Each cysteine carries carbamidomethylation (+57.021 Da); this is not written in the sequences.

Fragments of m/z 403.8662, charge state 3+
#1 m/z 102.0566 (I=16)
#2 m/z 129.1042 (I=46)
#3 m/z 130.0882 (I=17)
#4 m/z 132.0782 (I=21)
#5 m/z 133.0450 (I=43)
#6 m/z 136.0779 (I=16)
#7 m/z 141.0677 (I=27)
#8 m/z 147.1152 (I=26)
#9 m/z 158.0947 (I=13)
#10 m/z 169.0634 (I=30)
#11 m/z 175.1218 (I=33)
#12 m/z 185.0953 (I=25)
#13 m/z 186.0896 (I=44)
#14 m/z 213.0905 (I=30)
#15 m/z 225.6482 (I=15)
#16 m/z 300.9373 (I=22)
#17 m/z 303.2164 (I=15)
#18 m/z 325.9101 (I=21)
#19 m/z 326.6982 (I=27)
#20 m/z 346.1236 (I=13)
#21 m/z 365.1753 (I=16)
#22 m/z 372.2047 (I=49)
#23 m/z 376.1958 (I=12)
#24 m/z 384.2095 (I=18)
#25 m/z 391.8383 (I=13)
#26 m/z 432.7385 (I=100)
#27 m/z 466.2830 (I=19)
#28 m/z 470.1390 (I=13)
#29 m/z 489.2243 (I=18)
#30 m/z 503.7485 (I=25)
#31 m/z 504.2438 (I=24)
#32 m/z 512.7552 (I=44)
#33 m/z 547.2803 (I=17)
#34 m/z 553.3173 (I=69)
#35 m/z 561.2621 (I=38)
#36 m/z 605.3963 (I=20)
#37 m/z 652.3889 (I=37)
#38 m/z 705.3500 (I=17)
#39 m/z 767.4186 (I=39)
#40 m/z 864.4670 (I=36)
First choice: ANCPDVSYKR [very strong, 99%]
Elemental formula: C50H80N16O17S
Monoisotopic mass: 1208.5608 Da
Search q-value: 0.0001
Species: Carnobacterium maltaromaticum
Precursor neutral mass: 1208.577 Da
Annotated peaks:
133.0450 → immonium C(cam)
136.0779 → immonium Y
158.0947 → a(2)
169.0634 → b(2)-17
175.1218 → y(1)
185.0953 → internal PD-28
186.0896 → b(2)
213.0905 → internal PD
303.2164 → y(2)
326.6982 → y(5)^2
346.1236 → b(3)
384.2095 → y(6)^2
432.7385 → y(7)^2
466.2830 → y(3)
503.7485 → y(8)-18^2
504.2438 → y(8)-17^2
512.7552 → y(8)^2
553.3173 → y(4)
561.2621 → y(9)-17^2
652.3889 → y(5)
767.4186 → y(6)
864.4670 → y(7)

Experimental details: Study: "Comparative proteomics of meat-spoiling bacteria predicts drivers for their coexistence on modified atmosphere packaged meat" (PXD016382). Recorded for this sample: material: bacterial cells; medium: meat simulation medium; time: exponential growth phase. Protease used: trypsin. Note that the data were acquired on Q Exactive HF-X with HCD fragmentation.